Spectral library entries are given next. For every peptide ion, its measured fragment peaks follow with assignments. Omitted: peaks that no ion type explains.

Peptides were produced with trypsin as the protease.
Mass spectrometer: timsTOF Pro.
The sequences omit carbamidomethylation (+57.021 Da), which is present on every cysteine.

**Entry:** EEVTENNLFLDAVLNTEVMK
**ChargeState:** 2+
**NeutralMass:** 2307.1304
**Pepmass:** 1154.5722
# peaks
377.22 | 2 y3
441.20 | 2 b4-H2O
459.21 | 2 b4
506.27 | 2 y4
560.26 | 1 a5
588.25 | 2 b5
607.31 | 4 y5
702.29 | 1 b6
721.35 | 10 y6
799.32 | 4 b7-NH3
816.33 | 3 b7
817.40 | 3 y7-NH3
834.44 | 13 y7
911.41 | 9 b8-H2O
929.42 | 9 b8
933.51 | 5 y8
1004.53 | 2 y9
1076.49 | 5 b9
1119.57 | 8 y10
1232.66 | 10 y11
1379.72 | 5 y12
1950.98 | 5 y17
2308.13 | 100 precursor
$$$$
Confidence: 99%

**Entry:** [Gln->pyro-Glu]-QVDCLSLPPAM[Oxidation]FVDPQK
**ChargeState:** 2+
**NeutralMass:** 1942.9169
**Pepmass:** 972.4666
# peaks
326.13 | 2 b3
372.22 | 3 y3
458.17 | 12 a4
486.16 | 16 b4
487.25 | 3 y4
560.25 | 2 int. PPAM[Oxidation]F
571.25 | 4 a5
599.25 | 23 b5
658.28 | 2 a6
668.27 | 45 b6-H2O
686.28 | 16 b6
733.38 | 2 y6
781.35 | 18 b7-H2O
799.36 | 1 b7
880.42 | 2 y7
1081.56 | 13 y10-CH4SO
1145.56 | 100 y10
1258.66 | 3 y11
1345.69 | 5 y12
$$$$
Confidence: 99%

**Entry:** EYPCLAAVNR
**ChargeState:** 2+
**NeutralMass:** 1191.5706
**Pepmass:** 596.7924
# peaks
230.09 | 7 int. PC-CO
258.09 | 5 int. PC
265.12 | 5 a2
371.17 | 10 int. PCL
388.23 | 11 y3
442.21 | 9 int. PCLA
442.24 | 4 y4-NH3
459.27 | 8 y4
513.25 | 5 int. PCLAA
530.30 | 52 y5
612.31 | 6 int. PCLAAV
643.39 | 70 y6
803.42 | 77 y7
883.44 | 4 y8-NH3
900.47 | 100 y8
$$$$
Confidence: 99%

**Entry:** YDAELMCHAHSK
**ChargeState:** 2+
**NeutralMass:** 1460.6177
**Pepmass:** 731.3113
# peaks
296.14 | 7 int. AHS
353.20 | 6 y3-H2O
371.20 | 12 y3
451.18 | 4 a4
479.17 | 11 b4
579.29 | 4 y5
592.25 | 4 b5
722.29 | 6 y6-NH3
739.33 | 5 y6
870.37 | 28 y7
1112.49 | 4 y9
1183.53 | 24 y10
1461.62 | 100 precursor
$$$$
Confidence: 99%